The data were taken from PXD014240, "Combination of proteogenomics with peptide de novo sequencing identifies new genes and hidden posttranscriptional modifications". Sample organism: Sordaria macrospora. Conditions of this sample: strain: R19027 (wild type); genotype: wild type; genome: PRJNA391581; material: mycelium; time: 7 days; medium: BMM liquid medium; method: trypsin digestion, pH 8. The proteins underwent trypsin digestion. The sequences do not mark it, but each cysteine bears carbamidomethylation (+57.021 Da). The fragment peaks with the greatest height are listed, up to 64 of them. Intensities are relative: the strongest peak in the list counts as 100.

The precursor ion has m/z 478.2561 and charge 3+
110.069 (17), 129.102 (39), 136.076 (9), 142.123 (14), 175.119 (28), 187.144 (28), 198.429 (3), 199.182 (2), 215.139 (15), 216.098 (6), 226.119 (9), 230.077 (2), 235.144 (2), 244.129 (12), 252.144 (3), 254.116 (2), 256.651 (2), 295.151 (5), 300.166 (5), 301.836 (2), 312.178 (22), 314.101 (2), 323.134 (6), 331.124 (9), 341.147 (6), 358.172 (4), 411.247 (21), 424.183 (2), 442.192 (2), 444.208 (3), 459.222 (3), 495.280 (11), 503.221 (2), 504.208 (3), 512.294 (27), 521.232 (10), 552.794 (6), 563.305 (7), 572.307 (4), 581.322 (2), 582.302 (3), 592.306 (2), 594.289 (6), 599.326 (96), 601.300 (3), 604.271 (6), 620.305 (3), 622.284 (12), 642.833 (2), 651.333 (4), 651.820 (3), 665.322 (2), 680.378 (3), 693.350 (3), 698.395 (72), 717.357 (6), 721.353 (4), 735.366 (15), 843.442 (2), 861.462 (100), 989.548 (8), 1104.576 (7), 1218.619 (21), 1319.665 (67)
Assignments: 175.119 is y_1, 312.178 is y_2, 411.247 is y_3, 512.294 is y_4, 256.651 is y_4++, 599.326 is y_5, 300.166 is y_5++, 698.395 is y_6, 861.462 is y_7, 989.548 is y_8, 495.280 is y_8++, 1104.576 is y_9, 552.794 is y_9++, 1218.619 is y_10, 1319.665 is y_11, 215.139 is b_2, 444.208 is b_4, 572.307 is b_5, 735.366 is b_6, 295.151 is y_2-NH3, 581.322 is y_5-H2O, 582.302 is y_5-NH3, 680.378 is y_6-H2O, 843.442 is y_7-H2O, 601.300 is y_10-NH3++, 651.333 is y_11-H2O++, 651.820 is y_11-NH3++, 717.357 is b_6-H2O, 187.144 is a_2, 216.098 is internal-TN, 230.077 is internal-ND, 244.129 is internal-DK, 331.124 is internal-TND, 358.172 is internal-NDK, 459.222 is internal-TNDK, 521.232 is internal-NDKY, 110.069 is H immonium, 136.076 is Y immonium
Ranked matches: {"ITNDKYVSTVHR": 0.99}
Modifications: none | Molecular formula: C62H101N19O20 | Monoisotopic mass: 1431.7470 Da | Mass error: -0.4 ppm | Share of listed intensity explained: 82% | Bond coverage: 11 of 11 | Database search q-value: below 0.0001 | Protein's organism: Sordaria macrospora | Precursor neutral mass: 1431.746 Da | Order taken from the database: none